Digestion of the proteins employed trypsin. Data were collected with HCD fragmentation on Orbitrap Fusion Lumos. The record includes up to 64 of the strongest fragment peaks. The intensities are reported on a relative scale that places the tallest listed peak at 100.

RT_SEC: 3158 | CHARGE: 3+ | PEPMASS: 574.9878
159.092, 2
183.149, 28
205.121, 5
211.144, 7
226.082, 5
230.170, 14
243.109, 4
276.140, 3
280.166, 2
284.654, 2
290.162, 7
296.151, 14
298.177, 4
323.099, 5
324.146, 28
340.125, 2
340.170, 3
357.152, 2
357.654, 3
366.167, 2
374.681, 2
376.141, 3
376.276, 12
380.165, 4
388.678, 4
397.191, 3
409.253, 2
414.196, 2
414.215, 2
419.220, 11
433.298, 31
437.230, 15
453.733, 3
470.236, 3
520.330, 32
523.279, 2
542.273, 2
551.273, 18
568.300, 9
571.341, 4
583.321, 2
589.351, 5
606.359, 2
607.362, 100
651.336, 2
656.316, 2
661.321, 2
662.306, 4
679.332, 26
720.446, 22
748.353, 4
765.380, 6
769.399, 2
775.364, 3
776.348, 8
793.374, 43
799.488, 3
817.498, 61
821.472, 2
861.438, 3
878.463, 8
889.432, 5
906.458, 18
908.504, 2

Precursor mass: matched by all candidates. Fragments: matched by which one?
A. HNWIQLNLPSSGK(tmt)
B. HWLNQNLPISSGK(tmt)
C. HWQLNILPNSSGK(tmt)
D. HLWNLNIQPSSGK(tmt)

B, sequence HWLNQNLPISSGK(tmt).

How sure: 0.99
Ion assignments: 376.276: y1 +K(tmt) | 433.298: y2 +G | 520.330: y3 +S | 607.362: y4 +S | 720.446: y5 +I | 817.498: y6 +P | 409.253: y6^2 | 324.146: b2 +HW | 437.230: b3 +L | 551.273: b4 +N | 276.140: b4^2 | 679.332: b5 +Q | 340.170: b5^2 | 793.374: b6 +N | 397.191: b6^2 | 906.458: b7 +L | 453.733: b7^2 | 589.351: y4-H2O | 799.488: y6-H2O | 419.220: b3-H2O | 661.321: b5-H2O | 662.306: b5-NH3 | 775.364: b6-H2O | 776.348: b6-NH3 | 388.678: b6-NH3^2 | 889.432: b7-NH3 | 296.151: a2 | 523.279: a4 | 651.336: a5 | 765.380: a6 | 878.463: a7 | 183.149: LP-CO internal | 211.144: LP internal | 243.109: NQ internal | 280.166: PIS-H2O internal | 298.177: PIS internal | 357.152: NQN internal | 414.215: WLN internal | 470.236: LNQN internal | 542.273: WLNQ internal | 159.092: immonium W | 230.170: whole tag